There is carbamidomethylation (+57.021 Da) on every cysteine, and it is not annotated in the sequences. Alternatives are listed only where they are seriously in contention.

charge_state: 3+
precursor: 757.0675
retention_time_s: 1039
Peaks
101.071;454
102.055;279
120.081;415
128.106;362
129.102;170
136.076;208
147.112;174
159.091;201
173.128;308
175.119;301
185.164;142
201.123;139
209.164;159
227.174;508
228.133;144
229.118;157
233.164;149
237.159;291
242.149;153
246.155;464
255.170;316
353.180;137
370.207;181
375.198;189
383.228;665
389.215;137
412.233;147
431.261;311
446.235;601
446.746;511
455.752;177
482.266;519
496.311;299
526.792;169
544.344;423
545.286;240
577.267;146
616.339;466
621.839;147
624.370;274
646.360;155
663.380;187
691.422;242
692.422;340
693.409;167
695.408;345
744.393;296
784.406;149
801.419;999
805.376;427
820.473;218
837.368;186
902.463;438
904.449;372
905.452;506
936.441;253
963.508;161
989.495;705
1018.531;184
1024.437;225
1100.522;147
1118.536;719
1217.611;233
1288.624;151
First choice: [Acetyl]-LVQLQAQSAAVESTGQAVAEAR
Probability: 0.75
Explained peaks:
imm Q: 101.071
imm E: 102.055
a(1): 128.106
y(1): 175.119
internal VE-CO: 201.123
a(2): 227.174
internal VQ: 228.133
internal VE: 229.118
b(2)-H2O: 237.159
internal QL: 242.149
y(2): 246.155
b(2): 255.170
internal QLQ: 370.207
y(3): 375.198
b(3): 383.228
y(4): 446.235
b(4): 496.311
y(6): 616.339
b(5): 624.370
b(6): 695.408
y(7): 744.393
y(8): 801.419
y(9): 902.463
y(10): 989.495
y(11)-H2O: 1100.522
y(11): 1118.536
y(12): 1217.611

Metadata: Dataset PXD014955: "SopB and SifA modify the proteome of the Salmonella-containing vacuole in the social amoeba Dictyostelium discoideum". Organisms in this study: Dictyostelium discoideum and Salmonella enterica subsp. enterica serovar Typhimurium str. 14028S. Sample conditions: fraction: gel slice 3. Digestion was done with trypsin. Tandem mass spectra were obtained on Q Exactive by means of HCD fragmentation.